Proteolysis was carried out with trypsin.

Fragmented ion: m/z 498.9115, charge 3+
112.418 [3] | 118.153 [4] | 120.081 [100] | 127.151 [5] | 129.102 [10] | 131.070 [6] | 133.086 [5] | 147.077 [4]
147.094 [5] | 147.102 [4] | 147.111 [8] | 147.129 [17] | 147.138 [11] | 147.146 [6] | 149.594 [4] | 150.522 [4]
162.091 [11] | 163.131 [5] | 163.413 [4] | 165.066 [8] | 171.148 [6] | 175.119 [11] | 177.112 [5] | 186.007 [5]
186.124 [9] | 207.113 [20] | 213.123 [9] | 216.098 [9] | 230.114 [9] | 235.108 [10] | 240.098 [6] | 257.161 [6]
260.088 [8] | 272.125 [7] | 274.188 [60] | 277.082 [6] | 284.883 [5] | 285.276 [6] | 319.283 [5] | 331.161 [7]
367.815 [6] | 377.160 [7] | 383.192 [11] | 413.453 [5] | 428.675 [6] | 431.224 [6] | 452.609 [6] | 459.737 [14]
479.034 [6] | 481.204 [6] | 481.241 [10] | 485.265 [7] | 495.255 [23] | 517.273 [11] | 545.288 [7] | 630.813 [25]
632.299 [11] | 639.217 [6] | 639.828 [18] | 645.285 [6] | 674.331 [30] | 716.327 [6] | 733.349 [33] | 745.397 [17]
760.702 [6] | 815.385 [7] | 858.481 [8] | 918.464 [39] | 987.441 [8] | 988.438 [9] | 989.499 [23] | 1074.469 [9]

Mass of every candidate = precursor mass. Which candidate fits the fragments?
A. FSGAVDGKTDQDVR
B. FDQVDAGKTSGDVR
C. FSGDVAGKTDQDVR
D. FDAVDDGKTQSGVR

(C)

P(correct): 0.99
What each peak is: 175.12 y1; 274.19 y2; 517.27 y4; 632.30 y5; 733.35 y6; 431.22 y7(2+); 918.46 y8; 459.74 y8(2+); 989.50 y9; 495.26 y9(2+); 630.81 y12(2+); 674.33 y13(2+); 235.11 b2; 257.16 y2-NH3; 716.33 y6-NH3; 207.11 a2; 186.12 internal GK; 260.09 internal SGD; 272.13 internal GDV; 120.08 immonium F